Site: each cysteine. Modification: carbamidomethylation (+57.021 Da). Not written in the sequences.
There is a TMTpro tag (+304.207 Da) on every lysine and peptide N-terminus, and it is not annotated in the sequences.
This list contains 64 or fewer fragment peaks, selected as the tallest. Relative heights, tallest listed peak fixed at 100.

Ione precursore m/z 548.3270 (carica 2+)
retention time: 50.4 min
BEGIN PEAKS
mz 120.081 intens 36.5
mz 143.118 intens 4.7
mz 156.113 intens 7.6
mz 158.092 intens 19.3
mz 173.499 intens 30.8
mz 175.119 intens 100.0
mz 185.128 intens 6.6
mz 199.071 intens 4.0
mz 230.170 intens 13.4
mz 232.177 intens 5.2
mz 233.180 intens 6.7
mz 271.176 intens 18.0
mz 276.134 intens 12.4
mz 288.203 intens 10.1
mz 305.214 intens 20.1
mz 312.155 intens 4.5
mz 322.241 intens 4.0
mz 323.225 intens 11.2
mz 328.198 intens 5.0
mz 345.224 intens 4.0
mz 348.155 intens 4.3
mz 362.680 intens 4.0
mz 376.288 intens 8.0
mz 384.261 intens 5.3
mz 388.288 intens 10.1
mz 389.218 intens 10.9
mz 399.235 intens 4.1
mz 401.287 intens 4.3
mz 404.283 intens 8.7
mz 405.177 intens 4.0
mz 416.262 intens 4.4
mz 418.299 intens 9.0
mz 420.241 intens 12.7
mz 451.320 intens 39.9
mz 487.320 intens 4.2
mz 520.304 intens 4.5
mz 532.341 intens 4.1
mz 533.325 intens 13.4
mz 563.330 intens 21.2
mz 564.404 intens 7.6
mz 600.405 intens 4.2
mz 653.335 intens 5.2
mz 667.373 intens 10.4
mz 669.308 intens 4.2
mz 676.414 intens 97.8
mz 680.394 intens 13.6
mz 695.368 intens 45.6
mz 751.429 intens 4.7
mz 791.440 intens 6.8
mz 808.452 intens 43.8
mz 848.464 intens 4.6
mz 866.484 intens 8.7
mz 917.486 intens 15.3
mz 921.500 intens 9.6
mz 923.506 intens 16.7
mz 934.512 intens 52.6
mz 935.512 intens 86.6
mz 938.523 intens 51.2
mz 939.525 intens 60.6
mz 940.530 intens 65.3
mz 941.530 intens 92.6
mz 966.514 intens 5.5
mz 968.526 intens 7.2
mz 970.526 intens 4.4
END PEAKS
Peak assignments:
y1+ 175.12
y2+ 288.20
y3+ 345.22
y4+ 416.26
y5+ 563.33
b1+ 404.28
b2+ 533.33
b3+ 680.39
b4+ 751.43
b5+ 808.45
y1-NH3+ 158.09
y2-NH3+ 271.18
y3-NH3+ 328.20
y4-NH3+ 399.24
a1+ 376.29
int FAG 276.13
int EFA 348.16
int FAGI 389.22
int EFAG 405.18
Imm-F 120.08
whole tag 305.21
ID: VEFAGIR (99%)
Monoisotopic mass: 1094.6409 Da; Precursor error: -1.3 ppm; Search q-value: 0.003; Order not fixed by the main ion series: none

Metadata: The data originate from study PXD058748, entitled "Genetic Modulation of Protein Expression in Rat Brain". Biological source: Rattus norvegicus. Conditions of this sample: material: whole brain. Proteolysis was carried out with trypsin. Fragment spectra were generated by HCD and measured on Orbitrap Fusion.